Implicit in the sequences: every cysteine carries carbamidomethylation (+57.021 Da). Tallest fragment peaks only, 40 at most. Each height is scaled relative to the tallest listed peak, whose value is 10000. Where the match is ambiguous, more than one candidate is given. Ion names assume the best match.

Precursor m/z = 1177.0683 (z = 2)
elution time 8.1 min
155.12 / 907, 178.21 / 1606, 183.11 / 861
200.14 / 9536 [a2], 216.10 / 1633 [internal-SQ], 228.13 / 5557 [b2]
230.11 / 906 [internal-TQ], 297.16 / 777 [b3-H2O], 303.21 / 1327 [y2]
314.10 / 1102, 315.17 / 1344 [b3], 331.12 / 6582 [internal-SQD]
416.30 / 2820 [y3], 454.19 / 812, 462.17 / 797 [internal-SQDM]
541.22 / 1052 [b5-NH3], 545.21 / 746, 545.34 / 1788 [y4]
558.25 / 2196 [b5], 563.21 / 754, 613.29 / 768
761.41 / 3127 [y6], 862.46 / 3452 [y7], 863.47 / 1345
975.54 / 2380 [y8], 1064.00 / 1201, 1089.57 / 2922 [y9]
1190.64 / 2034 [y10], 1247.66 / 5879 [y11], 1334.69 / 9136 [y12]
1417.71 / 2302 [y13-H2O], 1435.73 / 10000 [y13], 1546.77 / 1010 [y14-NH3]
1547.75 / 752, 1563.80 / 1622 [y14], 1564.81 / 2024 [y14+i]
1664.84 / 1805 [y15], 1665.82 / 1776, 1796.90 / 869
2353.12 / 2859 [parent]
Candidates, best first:
* NISQDMTQTSGTNLTSEELRK [99%]
Mods: none
Elemental formula: C94H161N29O39S
Theoretical neutral mass: 2352.1227 Da
Mass error: -0.3 ppm
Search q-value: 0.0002
Observed mass: 2352.122 Da
Order not fixed by the main ion series: N1-I2, Q4-D5, S16-E17, R20-K21

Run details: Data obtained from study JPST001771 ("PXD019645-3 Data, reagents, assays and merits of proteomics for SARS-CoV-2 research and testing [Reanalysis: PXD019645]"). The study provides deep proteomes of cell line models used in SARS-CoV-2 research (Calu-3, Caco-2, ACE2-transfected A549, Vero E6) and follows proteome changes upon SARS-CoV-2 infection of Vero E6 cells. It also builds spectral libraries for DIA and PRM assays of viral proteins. Experimental condition: material: cells. For digestion, trypsin was used. Measured on Orbitrap Fusion Lumos.